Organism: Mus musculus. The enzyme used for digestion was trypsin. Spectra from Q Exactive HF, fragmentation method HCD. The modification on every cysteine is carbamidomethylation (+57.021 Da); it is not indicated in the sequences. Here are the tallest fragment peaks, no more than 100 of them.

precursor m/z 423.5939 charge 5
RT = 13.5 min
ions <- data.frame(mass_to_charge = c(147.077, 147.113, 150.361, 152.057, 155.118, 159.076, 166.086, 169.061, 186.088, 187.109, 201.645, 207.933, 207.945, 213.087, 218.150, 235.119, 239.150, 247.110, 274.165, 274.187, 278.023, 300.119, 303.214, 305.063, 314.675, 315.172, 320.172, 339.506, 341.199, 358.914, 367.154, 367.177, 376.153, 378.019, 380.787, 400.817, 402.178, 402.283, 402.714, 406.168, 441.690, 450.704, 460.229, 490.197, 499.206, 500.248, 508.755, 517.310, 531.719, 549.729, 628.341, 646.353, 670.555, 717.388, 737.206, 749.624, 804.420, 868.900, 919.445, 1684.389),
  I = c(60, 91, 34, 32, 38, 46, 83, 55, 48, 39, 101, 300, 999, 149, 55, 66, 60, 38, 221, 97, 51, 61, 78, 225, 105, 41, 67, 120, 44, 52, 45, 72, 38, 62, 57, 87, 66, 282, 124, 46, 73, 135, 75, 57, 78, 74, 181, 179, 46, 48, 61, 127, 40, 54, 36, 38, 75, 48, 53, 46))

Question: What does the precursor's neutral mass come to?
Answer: 2112.933 Da; that is (m/z − 1.00728) times 5.

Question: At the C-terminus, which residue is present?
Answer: Lysine, written K.

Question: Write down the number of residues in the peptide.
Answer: A total of 18 residues.

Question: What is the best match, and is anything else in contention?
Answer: VM[+15.9949]HTQCHSTPDSAEDVRK (prob. 0.99)

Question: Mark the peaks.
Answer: y1 (147.113) | y3++ (201.645) | b2 (247.110) | int PDS (300.119) | y2 (303.214) | y5-H2O++ (314.675) | b3-CH4SO (320.172) | y9+++ (339.506) | y3 (402.283) | y7++ (402.714) | y8++ (460.229) | b13+++ (490.197) | b8++ (499.206) | int EDVR (500.248) | y9++ (508.755) | y4 (517.310) | b9++ (549.729) | y5-H2O (628.341) | y5 (646.353) | y6 (717.388) | y7 (804.420) | y8 (919.445)

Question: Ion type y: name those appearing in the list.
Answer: y1, y2, y3, y4, y5, y6, y7, y8 and y9.

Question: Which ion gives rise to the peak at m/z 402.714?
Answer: The ion y7++ gives the peak at m/z 402.714; it corresponds to the last 7 residues (SAEDVRK), charge 2+.

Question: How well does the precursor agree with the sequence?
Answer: m/z calculated: 423.5936. Resulting error: +0.7 ppm.

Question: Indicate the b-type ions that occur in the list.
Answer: b2, b8, b9 and b13.